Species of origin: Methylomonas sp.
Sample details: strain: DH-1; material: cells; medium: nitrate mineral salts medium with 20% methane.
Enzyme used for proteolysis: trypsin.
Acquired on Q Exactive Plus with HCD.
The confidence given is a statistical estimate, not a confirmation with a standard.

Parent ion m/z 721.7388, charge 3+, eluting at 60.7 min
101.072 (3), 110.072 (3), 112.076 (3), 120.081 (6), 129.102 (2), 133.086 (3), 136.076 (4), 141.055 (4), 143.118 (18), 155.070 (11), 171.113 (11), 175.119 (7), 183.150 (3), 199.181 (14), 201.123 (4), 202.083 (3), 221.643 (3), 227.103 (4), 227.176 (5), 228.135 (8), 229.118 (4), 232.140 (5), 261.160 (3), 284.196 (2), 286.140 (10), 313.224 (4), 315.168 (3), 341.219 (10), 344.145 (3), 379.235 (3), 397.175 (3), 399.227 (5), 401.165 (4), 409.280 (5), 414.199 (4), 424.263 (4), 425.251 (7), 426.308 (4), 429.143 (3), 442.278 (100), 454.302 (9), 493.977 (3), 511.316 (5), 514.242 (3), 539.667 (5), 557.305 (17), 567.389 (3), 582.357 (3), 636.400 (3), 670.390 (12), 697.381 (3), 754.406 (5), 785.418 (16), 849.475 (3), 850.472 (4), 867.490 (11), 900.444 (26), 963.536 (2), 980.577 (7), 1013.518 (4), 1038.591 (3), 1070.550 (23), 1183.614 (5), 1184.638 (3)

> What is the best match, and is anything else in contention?
ILGGLLQDGLIGLDDIDPLGR
Match confidence: 0.99
Close rivals: none found

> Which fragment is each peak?
- 101.072: imm(Q)
- 143.118: internal LG-CO
- 171.113: internal LG
- 175.119: y1
- 199.181: a2
- 201.123: internal LD-CO
- 221.643: y4++
- 227.176: b2
- 228.135: internal LGG
- 229.118: internal LD
- 232.140: y2
- 284.196: b3
- 286.140: internal DGL
- 313.224: a4
- 341.219: b4
- 344.145: internal LDD
- 399.227: internal DGLI
- 401.165: internal GLDD
- 414.199: internal LQDG
- 425.251: y4-NH3
- 426.308: a5
- 442.278: y4
- 454.302: b5
- 557.305: y5
- 567.389: b6
- 670.390: y6
- 785.418: y7
- 849.475: b9-H2O
- 850.472: b9-NH3
- 867.490: b9
- 900.444: y8
- 980.577: b10
- 1013.518: y9
- 1070.550: y10